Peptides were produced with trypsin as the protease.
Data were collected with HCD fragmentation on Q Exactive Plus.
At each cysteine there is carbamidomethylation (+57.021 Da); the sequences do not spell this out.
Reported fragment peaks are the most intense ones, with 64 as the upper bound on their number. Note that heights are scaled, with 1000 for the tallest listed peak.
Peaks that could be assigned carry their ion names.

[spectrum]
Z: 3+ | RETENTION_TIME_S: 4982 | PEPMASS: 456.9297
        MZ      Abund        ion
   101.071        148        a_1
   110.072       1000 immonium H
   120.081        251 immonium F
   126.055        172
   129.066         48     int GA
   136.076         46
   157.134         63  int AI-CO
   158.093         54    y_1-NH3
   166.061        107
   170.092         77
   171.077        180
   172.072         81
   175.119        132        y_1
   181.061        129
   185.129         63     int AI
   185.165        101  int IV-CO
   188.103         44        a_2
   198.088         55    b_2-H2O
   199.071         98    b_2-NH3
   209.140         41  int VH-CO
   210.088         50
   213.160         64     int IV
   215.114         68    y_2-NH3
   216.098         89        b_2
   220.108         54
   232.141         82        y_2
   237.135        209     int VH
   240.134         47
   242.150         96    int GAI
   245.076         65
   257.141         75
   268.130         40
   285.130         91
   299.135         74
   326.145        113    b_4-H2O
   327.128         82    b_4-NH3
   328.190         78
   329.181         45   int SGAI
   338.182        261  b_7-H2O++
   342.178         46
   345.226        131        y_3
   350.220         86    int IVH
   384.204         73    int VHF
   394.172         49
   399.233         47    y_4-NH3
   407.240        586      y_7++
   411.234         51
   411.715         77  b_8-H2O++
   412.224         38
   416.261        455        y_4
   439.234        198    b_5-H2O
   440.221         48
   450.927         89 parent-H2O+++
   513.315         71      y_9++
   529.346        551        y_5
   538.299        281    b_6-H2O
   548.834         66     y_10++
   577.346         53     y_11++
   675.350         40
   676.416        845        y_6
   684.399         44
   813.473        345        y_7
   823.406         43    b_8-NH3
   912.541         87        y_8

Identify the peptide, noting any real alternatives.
{"QSGAIVHFIALGR": "confident, 99%"}

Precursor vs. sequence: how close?
theoretical_mz=456.9297; error=-0.1 ppm.

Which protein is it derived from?
Calcium-activated chloride channel regulator 4 (CLCA4, Q14CN2), residues 428 to 440.